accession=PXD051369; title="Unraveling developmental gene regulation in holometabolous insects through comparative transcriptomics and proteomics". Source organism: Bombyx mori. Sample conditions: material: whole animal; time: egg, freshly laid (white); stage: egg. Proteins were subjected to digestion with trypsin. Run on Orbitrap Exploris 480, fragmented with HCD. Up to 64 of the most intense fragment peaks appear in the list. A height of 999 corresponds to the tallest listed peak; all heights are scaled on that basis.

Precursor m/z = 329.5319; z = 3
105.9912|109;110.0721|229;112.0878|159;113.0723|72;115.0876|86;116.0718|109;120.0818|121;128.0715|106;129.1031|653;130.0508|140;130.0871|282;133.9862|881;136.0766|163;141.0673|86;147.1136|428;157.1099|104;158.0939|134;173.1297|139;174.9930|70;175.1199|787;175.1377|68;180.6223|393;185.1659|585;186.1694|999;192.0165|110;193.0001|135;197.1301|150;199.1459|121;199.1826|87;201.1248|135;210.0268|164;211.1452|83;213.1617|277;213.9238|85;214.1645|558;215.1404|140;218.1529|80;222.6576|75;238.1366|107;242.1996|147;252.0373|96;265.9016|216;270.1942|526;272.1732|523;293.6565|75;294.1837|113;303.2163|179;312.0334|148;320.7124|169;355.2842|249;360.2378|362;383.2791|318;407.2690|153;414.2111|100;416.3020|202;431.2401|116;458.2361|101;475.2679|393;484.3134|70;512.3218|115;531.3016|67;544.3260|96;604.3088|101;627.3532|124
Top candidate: RLIEN[+0.9840]GKR
Confidence: high, 99%
PTMs: deamidation on N5
Calculated monoisotopic mass: 985.5669 Da
Mass error: +7.1 ppm
Intensity explained: 31%
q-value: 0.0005
Precursor neutral mass: 985.574 Da
Order taken from the database: R1-L2
Fragment assignments:
175.1199  y1
303.2163  y2
360.2378  y3
180.6223  y3^2+
475.2679  y4
238.1366  y4^2+
604.3088  y5
270.1942  b2
383.2791  b3
512.3218  b4
627.3532  b5
157.1099  y1-H2O
158.0939  y1-NH3
458.2361  y4-NH3
293.6565  y5-H2O^2+
242.1996  a2
355.2842  a3
112.0878  immonium R-NH3